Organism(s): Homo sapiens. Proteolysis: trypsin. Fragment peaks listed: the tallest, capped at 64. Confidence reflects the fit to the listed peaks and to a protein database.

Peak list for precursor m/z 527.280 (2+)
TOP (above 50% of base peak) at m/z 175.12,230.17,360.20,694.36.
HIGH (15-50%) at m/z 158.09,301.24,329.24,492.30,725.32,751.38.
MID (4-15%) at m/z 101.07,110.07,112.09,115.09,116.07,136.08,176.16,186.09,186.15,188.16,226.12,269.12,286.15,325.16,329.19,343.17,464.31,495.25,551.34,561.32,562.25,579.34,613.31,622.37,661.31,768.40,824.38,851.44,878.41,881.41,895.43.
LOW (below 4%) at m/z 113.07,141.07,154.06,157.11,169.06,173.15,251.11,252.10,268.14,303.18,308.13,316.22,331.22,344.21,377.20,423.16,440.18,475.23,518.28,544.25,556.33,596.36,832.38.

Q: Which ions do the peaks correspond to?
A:
ion	m/z
y1	175.12
y2	303.18
y3	360.20
y5	562.25
y6	725.32
b1	329.24
b2	492.30
b3	579.34
b4	694.36
b5	751.38
y1-H2O	157.11
y1-NH3	158.09
y2-NH3	286.15
y3-NH3	343.17
y5-H2O	544.25
b3-H2O	561.32
a1	301.24
a2	464.31
a3	551.34
prec-H2O^2	518.28
int GQ	186.09
Q immonium	101.07
R-NH3 immonium	112.09
Y immonium	136.08
cleaved tag	230.17

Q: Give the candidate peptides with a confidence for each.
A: [TMT6plex]-VYSDGQR
How sure: 0.99

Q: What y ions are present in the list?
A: y1, y2, y3, y5 and y6.

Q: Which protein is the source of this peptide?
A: Tyrosine-protein kinase Fer (FER, P16591), residues 496 to 502.

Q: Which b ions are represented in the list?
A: b1, b2, b3, b4 and b5.

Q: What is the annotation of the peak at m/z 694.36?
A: For m/z 694.36, the assignment is b4: the first 4 residues (VYSD), charge 1+.